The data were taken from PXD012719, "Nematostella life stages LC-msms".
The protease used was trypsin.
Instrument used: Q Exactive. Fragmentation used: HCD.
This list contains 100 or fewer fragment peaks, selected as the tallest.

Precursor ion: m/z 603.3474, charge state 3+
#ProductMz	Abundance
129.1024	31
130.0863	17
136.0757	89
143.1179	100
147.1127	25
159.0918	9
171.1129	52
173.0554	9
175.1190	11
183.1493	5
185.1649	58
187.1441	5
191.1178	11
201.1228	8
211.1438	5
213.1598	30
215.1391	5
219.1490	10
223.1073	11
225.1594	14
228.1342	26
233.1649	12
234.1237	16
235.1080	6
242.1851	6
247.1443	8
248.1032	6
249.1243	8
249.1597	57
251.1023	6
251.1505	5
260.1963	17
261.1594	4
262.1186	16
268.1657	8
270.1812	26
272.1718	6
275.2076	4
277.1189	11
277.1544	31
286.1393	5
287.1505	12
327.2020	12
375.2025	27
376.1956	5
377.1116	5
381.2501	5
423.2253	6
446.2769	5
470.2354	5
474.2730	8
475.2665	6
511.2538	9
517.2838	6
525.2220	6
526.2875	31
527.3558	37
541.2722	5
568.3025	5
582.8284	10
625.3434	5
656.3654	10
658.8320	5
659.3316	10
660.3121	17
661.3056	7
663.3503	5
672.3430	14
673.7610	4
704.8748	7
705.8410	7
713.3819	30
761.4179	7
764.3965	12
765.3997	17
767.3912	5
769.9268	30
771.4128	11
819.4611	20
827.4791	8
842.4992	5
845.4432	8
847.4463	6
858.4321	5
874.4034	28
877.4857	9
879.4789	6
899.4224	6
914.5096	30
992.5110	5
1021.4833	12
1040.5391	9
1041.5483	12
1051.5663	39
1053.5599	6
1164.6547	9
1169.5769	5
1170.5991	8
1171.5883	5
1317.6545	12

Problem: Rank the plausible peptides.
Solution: GLVINFIHSNWPGLLK
ID confidence: 99%

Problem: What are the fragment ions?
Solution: {"147.1127": "y1", "260.1963": "y2", "187.1441": "y3++", "527.3558": "y5", "827.4791": "y7", "914.5096": "y8", "1051.5663": "y9", "526.2875": "y9++", "1164.6547": "y10", "582.8284": "y10++", "656.3654": "y11++", "713.3819": "y12++", "769.9268": "y13++", "819.4611": "y14++", "171.1129": "b2", "270.1812": "b3", "129.1024": "y1-H2O", "130.0863": "y1-NH3", "517.2838": "y9-H2O++", "704.8748": "y12-NH3++", "761.4179": "y13-NH3++", "877.4857": "b8-NH3", "143.1179": "a2", "242.1851": "a3", "268.1657": "internal PGL", "327.2020": "internal VIN", "375.2025": "internal INF", "381.2501": "internal PGLL", "474.2730": "internal VINF", "525.2220": "internal HSNW", "159.0918": "imm. W"}

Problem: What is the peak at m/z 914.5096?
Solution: For m/z 914.5096, the assignment is y8: the last 8 residues (SNWPGLLK), charge 1+.

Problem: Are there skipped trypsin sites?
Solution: It has none.

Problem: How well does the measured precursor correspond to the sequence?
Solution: +3.3 ppm, based on a calculated m/z of 603.3454.